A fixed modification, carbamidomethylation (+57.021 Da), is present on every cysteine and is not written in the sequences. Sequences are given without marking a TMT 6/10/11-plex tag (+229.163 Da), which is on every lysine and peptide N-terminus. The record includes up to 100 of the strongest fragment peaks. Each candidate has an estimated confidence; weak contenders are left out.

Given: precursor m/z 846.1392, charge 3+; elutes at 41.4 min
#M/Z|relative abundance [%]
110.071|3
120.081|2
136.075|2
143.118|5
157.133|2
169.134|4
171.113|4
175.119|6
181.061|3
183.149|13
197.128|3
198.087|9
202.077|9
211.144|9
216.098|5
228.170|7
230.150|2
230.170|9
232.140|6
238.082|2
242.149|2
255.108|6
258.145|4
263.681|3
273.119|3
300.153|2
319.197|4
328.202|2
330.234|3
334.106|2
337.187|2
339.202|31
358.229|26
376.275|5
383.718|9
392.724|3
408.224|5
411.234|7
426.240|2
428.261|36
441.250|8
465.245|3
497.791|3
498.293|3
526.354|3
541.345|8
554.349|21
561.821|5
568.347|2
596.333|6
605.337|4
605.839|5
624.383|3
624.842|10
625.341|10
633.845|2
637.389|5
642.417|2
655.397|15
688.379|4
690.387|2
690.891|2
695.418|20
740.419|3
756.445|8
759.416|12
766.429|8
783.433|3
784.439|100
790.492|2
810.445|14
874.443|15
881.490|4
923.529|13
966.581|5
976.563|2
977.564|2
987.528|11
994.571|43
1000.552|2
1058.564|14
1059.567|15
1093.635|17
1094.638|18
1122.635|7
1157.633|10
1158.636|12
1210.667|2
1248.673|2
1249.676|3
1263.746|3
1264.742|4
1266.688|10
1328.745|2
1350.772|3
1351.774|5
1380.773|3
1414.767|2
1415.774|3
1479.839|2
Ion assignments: none
Top hit: no reliable match

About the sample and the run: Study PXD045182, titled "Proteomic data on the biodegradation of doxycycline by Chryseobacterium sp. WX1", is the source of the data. The sample analysed here came from Chryseobacterium sp. P567. Sample conditions: strain: WX1; material: cells; time: 24 h; medium: doxycycline degradation medium. Protease: trypsin. Spectra were acquired by HCD fragmentation; the instrument was Orbitrap Exploris 480.